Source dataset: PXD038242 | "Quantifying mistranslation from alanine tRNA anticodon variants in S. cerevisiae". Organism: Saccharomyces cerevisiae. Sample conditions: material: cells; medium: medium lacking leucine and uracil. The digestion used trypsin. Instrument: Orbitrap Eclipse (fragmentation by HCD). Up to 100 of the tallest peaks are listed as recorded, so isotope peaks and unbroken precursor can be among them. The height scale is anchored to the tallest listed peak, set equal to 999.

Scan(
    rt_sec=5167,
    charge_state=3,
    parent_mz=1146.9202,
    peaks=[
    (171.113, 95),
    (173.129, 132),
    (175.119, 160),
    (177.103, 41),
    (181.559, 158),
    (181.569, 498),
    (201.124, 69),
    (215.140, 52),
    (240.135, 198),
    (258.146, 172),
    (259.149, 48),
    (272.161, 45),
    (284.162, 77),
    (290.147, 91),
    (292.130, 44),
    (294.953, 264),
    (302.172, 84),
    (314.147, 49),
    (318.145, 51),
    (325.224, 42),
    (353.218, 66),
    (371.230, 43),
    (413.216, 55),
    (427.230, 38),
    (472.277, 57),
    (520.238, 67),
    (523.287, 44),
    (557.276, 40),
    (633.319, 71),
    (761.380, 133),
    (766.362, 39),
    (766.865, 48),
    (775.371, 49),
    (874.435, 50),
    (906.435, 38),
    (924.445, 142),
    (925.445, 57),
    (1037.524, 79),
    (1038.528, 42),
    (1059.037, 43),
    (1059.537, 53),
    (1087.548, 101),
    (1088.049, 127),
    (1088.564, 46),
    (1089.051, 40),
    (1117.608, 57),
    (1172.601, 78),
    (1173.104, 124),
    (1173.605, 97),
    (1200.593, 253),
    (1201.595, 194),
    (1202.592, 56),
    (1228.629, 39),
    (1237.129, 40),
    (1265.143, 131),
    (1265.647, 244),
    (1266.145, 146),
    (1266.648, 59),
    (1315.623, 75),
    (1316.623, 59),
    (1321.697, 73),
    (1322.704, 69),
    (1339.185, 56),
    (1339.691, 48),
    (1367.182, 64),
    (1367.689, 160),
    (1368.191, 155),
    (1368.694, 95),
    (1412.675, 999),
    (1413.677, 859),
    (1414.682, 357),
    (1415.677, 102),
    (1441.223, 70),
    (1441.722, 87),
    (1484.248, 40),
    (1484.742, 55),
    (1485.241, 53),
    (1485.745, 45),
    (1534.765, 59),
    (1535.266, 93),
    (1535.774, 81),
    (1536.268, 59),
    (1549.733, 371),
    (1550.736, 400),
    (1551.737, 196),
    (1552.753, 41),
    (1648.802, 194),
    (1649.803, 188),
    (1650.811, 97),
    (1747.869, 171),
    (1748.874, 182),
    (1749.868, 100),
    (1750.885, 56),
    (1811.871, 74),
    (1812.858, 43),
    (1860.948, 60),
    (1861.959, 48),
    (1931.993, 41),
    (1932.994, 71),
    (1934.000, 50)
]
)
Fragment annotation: y12 = 1412.675 | y12+i = 1413.677 | y13+i = 1550.736 | y13 = 1549.733 | y12+2i = 1414.682 | y10 = 1200.593 | b12 = 1265.647 | b3-H2O = 240.135 | y13+2i = 1551.737 | y10+i = 1201.595 | y14 = 1648.802 | y14+i = 1649.803 | y15+i = 1748.874 | b3 = 258.146 | y15 = 1747.869 | y1 = 175.119 | y25(2+)+i = 1367.689 | y25(2+)+2i = 1368.191 | y8 = 924.445 | y7 = 761.380 | int SI-CO = 173.129 | y23(2+) = 1265.143 | y20(2+)+i = 1088.049 | y21(2+)+i = 1173.104 | y12+3i = 1415.677 | y20(2+) = 1087.548 | y15+2i = 1749.868 | y21(2+)+2i = 1173.605 | y14+2i = 1650.811 | y25(2+)+3i = 1368.694 | b2 = 171.113 | y28(2+)+i = 1535.266 | y2 = 290.147 | int SIT = 302.172 | y28(2+)+2i = 1535.774 | y9 = 1037.524 | y21(2+) = 1172.601 | int SIT-H2O = 284.162 | y11 = 1315.623 | y5 = 633.319 | y17+i = 1932.994 | int SI = 201.124 | y4 = 520.238 | b4-H2O = 353.218 | y25(2+) = 1367.182 | y16 = 1860.948 | y28(2+) = 1534.765 | b12+i = 1266.648 | y11+i = 1316.623 | y28(2+)+3i = 1536.268 | b5 = 472.277 | y8+i = 925.445 | y10+2i = 1202.592 | y15+3i = 1750.885 | int GQK[Acetyl]G = 413.216 | y27(2+)+i = 1484.742 | y27(2+)+2i = 1485.241 | y19(2+)+i = 1059.537 | int IT = 215.140 | y17+2i = 1934.000 | y15(2+) = 874.435 | y13(2+) = 775.371 | int GGQA = 314.147 | y16+i = 1861.959 | b3+i = 259.149 | y13-H2O(2+)+i = 766.865 | y27(2+)+3i = 1485.745 | int SFG = 292.130 | b4 = 371.230 | y19(2+) = 1059.037 | y9+i = 1038.528 | y13+3i = 1552.753 | y17 = 1931.993 | y27(2+) = 1484.248 | y13-H2O(2+) = 766.362 | y8-H2O = 906.435
Leading candidate: AVSITSFGFGQK[Acetyl]GGQAIVVHPDYLYGAITEDR (99%)
Modified residues: acetylation on K12
Precursor error: +3.8 ppm
Intensity explained: 82%
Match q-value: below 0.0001
Protein: Fatty acid synthase subunit alpha (FAS2, P19097)
Position in protein: 1638-1669
Taxon: Saccharomyces cerevisiae
Neutral mass: 3437.739 Da
Residues whose order the peaks leave open: A1-V2, S6-F7, G8-F9, G10-Q11, G14-Q15, G26-A27, T29-E30